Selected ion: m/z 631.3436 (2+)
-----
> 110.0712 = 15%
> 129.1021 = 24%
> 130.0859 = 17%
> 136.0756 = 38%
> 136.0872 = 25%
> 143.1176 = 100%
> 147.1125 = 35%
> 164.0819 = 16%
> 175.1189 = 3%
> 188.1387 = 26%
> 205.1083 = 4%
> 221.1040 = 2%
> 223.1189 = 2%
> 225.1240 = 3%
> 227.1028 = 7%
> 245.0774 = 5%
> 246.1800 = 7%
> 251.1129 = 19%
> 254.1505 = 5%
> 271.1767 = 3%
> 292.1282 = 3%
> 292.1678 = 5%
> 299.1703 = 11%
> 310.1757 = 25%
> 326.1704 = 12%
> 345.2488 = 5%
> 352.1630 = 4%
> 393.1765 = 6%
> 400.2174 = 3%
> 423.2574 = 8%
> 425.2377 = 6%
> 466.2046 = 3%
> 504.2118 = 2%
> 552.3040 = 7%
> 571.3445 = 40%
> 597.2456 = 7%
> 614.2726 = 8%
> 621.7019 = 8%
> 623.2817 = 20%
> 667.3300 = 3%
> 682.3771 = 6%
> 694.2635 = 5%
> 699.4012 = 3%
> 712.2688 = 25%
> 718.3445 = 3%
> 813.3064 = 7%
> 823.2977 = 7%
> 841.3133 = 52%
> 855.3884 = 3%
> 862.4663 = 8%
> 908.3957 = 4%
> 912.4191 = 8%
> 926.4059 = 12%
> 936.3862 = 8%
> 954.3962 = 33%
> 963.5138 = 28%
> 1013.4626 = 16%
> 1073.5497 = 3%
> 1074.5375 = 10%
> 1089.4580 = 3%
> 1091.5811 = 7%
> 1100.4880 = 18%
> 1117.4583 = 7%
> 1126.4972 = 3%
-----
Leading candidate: (+57.02)-LQTYQPEVVK
Posterior probability: 90%
Elemental formula: C57H92N14O18
Calculated monoisotopic mass: 1260.6714 Da
Error: +1.0 ppm
Bond coverage: 8 of 9
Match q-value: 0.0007
Measured neutral mass: 1260.673 Da
Order not fixed by the main ion series: P6-E7
Explained peaks: 129.10 (y1-H2O), 130.09 (y1-NH3), 136.08 (imm Y), 143.12 (a1), 147.11 (y1), 246.18 (y2), 271.18 (a2), 299.17 (b2), 326.17 (internal PEV), 345.25 (y3), 393.18 (internal QTY), 400.22 (b3), 425.24 (internal PEVV), 571.34 (y5), 682.38 (y6-NH3), 699.40 (y6), 862.47 (y7), 963.51 (y8), 1073.55 (y9-H2O), 1074.54 (y9-NH3), 1091.58 (y9)

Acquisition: Proteins were digested with trypsin. For these spectra the fragmentation method was HCD.